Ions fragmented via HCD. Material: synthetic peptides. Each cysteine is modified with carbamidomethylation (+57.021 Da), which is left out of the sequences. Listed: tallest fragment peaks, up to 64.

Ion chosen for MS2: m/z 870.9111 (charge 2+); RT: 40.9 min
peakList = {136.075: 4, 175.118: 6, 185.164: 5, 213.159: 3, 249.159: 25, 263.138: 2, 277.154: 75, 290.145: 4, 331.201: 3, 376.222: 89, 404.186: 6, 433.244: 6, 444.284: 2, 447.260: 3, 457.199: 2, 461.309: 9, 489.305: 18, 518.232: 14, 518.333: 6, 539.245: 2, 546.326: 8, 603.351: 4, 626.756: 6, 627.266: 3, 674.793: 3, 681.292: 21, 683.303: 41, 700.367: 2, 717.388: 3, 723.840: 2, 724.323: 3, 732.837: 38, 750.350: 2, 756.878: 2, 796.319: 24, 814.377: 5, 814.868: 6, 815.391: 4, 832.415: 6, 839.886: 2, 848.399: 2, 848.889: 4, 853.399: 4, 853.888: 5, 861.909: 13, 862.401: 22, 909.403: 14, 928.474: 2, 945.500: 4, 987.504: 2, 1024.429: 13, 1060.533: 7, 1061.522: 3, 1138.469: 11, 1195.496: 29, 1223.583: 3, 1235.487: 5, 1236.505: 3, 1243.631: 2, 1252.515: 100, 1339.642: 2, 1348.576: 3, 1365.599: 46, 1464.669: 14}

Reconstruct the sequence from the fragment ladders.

For the precursor at m/z 870.9111 in charge state 2+, the neutral mass is 1739.808 Da.

Series: y; read from: C-terminus; start: water plus a proton (19.018):
y1 175.118: +156.100 = R
y2 290.145: +115.027 = D
y3 404.186: +114.041 = N
y4 518.232: +114.046 = N
y5 681.292: +163.060 = Y
y6 796.319: +115.027 = D
y7 909.403: +113.084 = L/I
y8 1024.429: +115.026 = D
y9 1138.469: +114.040 = N
y10 1195.496: +57.027 = G
y11 1252.515: +57.019 = G
y12 1365.599: +113.084 = L/I
y13 1464.669: +99.070 = V
Between the last y ion and the whole peptide (MH+): 276.15 = a mass that would fit L/I + Y

b series, N-terminal residue first, counted from a proton (1.007):
b2 277.154: +276.147 = a mass that would fit L/I + Y
b3 376.222: +99.068 = V
b4 489.305: +113.083 = L/I
b5 546.326: +57.021 = G
b6 603.351: +57.025 = G
b7 717.388: +114.037 = N
b8 832.415: +115.027 = D
b9 945.500: +113.085 = L/I
b10 1060.533: +115.033 = D
b11 1223.583: +163.050 = Y

Combined: {276.147}VLGGNDLDYNNDR. These steps give only the mass of each gap. L stands for leucine or isoleucine, which have the same mass.

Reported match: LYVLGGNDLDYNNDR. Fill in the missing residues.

The gap of 276.147 is LY, calculated 276.147.
Calculated mass 1739.811 Da; observed 1739.808 Da.

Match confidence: very strong, 99%
Ion assignments: Y immonium 136.075; y_1 175.118; internal VL-CO 185.164; internal VL 213.159; a_2 249.159; internal YV 263.138; b_2 277.154; y_2 290.145; b_3 376.222; y_3 404.186; internal YVLG 433.244; a_4 461.309; b_4 489.305; y_4 518.232; a_5 518.333; b_5 546.326; b_6 603.351; y_11^2 626.756; y_12-NH3^2 674.793; y_5 681.292; y_12^2 683.303; b_7-NH3 700.367; b_7 717.388; y_13-NH3^2 724.323; y_13^2 732.837; y_6 796.319; b_8-NH3 815.391; b_8 832.415; precursor-H2O^2 861.909; precursor-NH3^2 862.401; y_7 909.403; b_9-NH3 928.474; b_9 945.500; y_8 1024.429; b_10 1060.533; y_9 1138.469; y_10 1195.496; b_11 1223.583; y_11-NH3 1235.487; y_11 1252.515; y_12-NH3 1348.576; y_12 1365.599; y_13 1464.669